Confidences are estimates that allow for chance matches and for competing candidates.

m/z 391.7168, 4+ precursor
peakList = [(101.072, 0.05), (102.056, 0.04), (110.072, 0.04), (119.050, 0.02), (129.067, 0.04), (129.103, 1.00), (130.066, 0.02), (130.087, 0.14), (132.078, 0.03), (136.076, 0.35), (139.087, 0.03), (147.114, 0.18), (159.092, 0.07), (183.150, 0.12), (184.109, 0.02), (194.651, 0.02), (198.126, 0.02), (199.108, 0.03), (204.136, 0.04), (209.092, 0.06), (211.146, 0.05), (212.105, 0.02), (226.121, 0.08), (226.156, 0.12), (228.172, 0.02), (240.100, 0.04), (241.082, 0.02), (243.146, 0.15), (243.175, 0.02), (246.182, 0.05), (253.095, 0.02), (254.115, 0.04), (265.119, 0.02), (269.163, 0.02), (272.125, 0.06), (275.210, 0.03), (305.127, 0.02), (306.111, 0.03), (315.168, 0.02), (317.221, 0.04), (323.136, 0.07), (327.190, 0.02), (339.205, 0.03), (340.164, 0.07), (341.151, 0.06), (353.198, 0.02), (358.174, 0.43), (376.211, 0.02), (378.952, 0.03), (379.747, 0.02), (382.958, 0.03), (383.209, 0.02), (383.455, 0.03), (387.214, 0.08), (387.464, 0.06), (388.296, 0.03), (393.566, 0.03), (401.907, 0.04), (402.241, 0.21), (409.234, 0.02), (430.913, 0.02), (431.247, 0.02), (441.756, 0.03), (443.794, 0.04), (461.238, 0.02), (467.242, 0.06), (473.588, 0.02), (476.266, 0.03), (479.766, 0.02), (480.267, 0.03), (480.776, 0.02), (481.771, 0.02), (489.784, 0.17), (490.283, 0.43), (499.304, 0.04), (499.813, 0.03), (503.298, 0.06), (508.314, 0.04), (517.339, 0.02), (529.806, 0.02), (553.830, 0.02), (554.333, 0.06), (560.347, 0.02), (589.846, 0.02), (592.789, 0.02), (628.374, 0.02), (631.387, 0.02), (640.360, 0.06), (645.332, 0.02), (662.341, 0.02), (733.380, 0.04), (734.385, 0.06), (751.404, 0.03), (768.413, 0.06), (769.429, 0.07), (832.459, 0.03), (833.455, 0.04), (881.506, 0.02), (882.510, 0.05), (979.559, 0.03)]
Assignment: QQEYEKLQEIKK (prob. 99%)
Modified residues: none
Molecular formula: C69H114N18O23
Protein match: 4Fe4S-binding SPASM domain protein (DEACI_2036, A0A8S0WGU8)
Residues: 35-46
Precursor neutral mass: 1562.838 Da
Order not fixed by the main ion series: Q1-E3, L7-Q8
Identified fragments: 129.10 y(1)-18 | 358.17 a(3) | 136.08 imm(Y) | 147.11 y(1) | 130.09 y(1)-17 | 387.21 p-18^4 | 387.46 p-17^4 | 101.07 a(1) | 240.10 b(2)-17 | 508.31 y(8)^2 | 102.06 imm(E) | 443.79 y(7)^2 | 499.30 y(8)-18^2 | 388.30 y(3) | 275.21 y(2) | 393.57 y(9)^3 | 194.65 y(3)^2 | 589.85 y(9)^2 | 628.37 y(5)-17 | 517.34 y(4) | 379.75 y(6)^2 | 645.33 b(10)^2

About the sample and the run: Sample organism: Acididesulfobacillus acetoxydans. Sample details: strain: DSM 29876; material: cells; medium: anoxic basal medium with glycerol and yeast extract; time: mid-exponential phase; treatment: nitrate as electron acceptor (20 mM nitrate). Enzyme: trypsin. Instrument: Orbitrap Exploris 480, HCD.